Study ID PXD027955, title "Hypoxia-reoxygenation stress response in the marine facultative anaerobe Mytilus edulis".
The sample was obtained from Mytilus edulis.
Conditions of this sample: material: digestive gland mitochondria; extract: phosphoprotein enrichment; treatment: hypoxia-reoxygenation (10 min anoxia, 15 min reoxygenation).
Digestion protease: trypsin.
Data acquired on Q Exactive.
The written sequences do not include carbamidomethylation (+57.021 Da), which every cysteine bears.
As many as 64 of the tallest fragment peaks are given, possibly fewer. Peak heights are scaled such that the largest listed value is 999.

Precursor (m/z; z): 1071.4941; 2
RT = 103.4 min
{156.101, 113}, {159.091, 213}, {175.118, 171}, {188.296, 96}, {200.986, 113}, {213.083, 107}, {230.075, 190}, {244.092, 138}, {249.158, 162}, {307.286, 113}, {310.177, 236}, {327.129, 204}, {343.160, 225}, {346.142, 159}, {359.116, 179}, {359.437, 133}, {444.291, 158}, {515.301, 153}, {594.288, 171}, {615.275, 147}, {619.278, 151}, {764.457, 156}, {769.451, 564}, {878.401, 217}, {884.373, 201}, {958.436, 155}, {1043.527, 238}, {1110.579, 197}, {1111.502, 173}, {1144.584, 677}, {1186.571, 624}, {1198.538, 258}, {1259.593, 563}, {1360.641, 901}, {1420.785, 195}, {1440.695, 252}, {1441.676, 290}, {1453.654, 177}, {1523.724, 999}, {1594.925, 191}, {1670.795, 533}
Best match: INDEFYTDTCNPEVLVGR
Assignment confidence: 99%
Modified residues: only the fixed ones | Formula: C92H140N24O33S | Theoretical neutral mass: 2140.9735 Da | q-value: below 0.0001 | Precursor neutral mass: 2140.974 Da | Residues whose order the peaks leave open: I1-D3, C10-N11, P12-V14, L15-G17
Fragment annotation: 175.118 -> y1, 230.075 -> internal ND, 343.160 -> b3, 359.116 -> internal NDE, 444.291 -> y4, 619.278 -> b5, 769.451 -> y7, 1043.527 -> y9, 1144.584 -> y10, 1259.593 -> y11, 1360.641 -> y12, 1523.724 -> y13, 1670.795 -> y14